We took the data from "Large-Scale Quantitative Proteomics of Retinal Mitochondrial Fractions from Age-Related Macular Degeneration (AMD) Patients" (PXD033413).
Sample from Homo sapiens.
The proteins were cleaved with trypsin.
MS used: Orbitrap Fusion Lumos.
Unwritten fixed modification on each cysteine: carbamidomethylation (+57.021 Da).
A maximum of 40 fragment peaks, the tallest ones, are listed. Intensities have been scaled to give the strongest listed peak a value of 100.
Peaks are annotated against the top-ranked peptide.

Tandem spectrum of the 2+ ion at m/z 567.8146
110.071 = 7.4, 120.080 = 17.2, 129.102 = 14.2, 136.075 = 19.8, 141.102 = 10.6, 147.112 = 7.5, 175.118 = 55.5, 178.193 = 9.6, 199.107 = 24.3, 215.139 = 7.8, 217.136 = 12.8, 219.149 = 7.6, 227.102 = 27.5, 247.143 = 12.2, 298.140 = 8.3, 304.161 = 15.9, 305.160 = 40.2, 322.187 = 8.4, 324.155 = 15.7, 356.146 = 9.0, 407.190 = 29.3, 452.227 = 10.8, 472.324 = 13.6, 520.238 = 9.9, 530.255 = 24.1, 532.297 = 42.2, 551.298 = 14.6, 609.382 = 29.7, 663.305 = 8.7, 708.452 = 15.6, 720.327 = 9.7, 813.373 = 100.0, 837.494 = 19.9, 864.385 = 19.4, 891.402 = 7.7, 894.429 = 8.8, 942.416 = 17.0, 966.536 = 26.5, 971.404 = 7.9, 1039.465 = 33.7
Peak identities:
| m/z | ion |
|---|---|
| 175.12 | y1 |
| 472.32 | y4 |
| 609.38 | y5 |
| 708.45 | y6 |
| 837.49 | y7 |
| 966.54 | y8 |
| 532.30 | y9^2 |
| 298.14 | b3 |
| 663.31 | b6 |
| 141.10 | a2 |
| 322.19 | int. HAL |
| 356.15 | int. PEE |
| 110.07 | imm. H |
Possible identities:
#1 APEEVHALLR, firm
Elemental formula: C50H83N15O15
Calculated mass: 1133.6193 Da
Bond coverage: 7 of 9
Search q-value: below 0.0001
Neutral mass: 1133.615 Da
Order not shown by the fragments: A7-L9